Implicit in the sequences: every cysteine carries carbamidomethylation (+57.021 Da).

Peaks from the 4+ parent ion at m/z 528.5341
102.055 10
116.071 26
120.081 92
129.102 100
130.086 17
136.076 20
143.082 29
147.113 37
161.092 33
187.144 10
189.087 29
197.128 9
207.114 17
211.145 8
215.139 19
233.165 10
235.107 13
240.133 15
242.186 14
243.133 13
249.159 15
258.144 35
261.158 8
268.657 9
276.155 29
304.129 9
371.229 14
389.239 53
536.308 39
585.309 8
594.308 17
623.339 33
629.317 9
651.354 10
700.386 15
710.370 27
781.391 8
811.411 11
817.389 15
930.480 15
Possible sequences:
  STLKEEEIKEITSSFLEK: 99%
PTMs: none | Explained intensity: 82% | Bonds covered: 11 of 17 | Protein match: Hyaluronan mediated motility receptor (Hmmr, Q00547) | Neutral mass: 2110.107 Da | Order taken from the database: S1-T2, L3-E7, K9-E10
Labelled peaks:
  102.06 E immonium
  120.08 F immonium
  129.10 y1-18
  130.09 y1-17
  147.11 y1
  161.09 a2
  187.14 TL-28 internal
  189.09 b2
  197.13 TL-18 internal
  207.11 SF-28 internal
  215.14 TL internal
  233.17 FL-28 internal
  235.11 SF internal
  242.19 LK internal
  243.13 EI internal
  258.14 y2-18
  261.16 FL internal
  268.66 y4^2
  276.16 y2
  371.23 y3-18
  389.24 y3
  536.31 y4
  585.31 b10-18^2
  594.31 b10^2
  623.34 y5
  710.37 y6
  811.41 y7
  817.39 b7
  930.48 b8

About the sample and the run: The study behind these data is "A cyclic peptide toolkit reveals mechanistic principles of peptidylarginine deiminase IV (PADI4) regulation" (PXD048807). The material is from Mus musculus. Sample details: strain: E14 mouse embryonic stem cells; material: cell lysate; genotype: stable expression of human PADI4; extract: cyclic peptide pull-down. Cleavage enzyme: trypsin. Spectra from Q Exactive, fragmentation method HCD.